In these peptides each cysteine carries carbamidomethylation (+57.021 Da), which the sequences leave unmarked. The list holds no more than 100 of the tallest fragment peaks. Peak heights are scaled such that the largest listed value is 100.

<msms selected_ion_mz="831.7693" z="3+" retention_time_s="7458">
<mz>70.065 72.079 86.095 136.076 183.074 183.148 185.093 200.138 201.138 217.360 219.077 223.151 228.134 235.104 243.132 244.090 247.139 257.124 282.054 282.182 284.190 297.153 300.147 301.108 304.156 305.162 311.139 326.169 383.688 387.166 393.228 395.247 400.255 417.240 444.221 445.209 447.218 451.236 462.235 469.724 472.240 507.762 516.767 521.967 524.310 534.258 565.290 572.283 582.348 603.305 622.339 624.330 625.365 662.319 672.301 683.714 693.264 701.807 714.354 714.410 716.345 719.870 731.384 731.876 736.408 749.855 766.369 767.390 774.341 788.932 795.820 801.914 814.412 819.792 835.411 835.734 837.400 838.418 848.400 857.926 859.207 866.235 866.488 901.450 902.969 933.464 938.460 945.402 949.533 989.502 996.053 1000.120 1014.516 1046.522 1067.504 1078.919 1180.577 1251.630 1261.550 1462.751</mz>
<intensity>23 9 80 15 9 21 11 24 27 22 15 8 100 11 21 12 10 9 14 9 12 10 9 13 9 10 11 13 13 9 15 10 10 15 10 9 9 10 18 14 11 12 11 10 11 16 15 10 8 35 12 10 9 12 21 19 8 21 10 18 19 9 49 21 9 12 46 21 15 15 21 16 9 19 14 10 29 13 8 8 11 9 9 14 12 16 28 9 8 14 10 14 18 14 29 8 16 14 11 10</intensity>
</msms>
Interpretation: NLSFVEAASLPLAIETAYEGLER (confidence 0.99)
Modified residues: none
Monoisotopic mass: 2492.2799 Da
Precursor error: +2.5 ppm
Share of listed intensity explained: 44%
Bonds covered: 12 of 22
Protein: Quinone oxidoreductase-like protein (L484_020497, W9S0M4)
Neutral mass: 2492.286 Da
Explained peaks: 228.134 -> b2+; 86.095 -> imm L/I; 731.384 -> y13++; 766.369 -> y6+; 603.305 -> y5+; 1067.504 -> y9+; 837.400 -> y7+; 938.460 -> y8+; 200.138 -> a2+; 70.065 -> imm P; 243.132 -> IE internal; 1014.516 -> b10-H2O+; 462.235 -> b4+; 1180.577 -> y10+; 534.258 -> y9++; 417.240 -> y3+; 136.076 -> imm Y; 901.450 -> b9-H2O+; 469.724 -> y8++; 1251.630 -> y11+; 383.688 -> y6++; 235.104 -> SF internal; 444.221 -> b4-H2O+; 297.153 -> b3-H2O+; 72.079 -> imm V; 304.156 -> y2+; 814.412 -> b8-H2O+; 282.182 -> PLA internal; 445.209 -> b4-NH3+; 447.218 -> FVEA internal

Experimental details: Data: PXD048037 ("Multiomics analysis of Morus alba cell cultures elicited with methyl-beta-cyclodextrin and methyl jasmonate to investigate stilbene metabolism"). Organism: Morus alba. Conditions of this sample: material: suspension culture cells; extract: total protein, phenol extraction, tryptic digest. Proteolysis was carried out with trypsin. The peptide ions were fragmented by CID; the mass spectrometer was 6550 iFunnel Q-TOF LC/MS.